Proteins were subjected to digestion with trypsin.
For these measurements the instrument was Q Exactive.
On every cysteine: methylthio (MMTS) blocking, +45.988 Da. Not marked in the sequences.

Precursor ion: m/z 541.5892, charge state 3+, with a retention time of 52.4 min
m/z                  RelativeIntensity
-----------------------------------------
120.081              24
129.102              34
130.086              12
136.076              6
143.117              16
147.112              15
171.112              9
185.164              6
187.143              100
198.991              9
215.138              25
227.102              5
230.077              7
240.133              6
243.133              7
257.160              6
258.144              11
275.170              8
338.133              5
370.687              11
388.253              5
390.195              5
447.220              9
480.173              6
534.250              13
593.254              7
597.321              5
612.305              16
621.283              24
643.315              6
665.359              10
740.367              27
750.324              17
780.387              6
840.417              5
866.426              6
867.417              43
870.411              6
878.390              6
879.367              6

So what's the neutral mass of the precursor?
M = (m/z − 1.00728) × 3 = 1621.746 Da.

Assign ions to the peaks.
147.112 y1, 390.195 y3, 447.220 y4, 534.250 y5, 621.283 y6, 750.324 y7, 879.367 y8, 597.321 b5, 129.102 y1-H2O, 130.086 y1-NH3, 258.144 y2-H2O, 120.081 imm. F

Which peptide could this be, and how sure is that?
LKEPEFEESSGNEK, near certain

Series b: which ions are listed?
b5.

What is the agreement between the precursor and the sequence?
Calculated m/z 541.5897 implies an error of -0.8 ppm.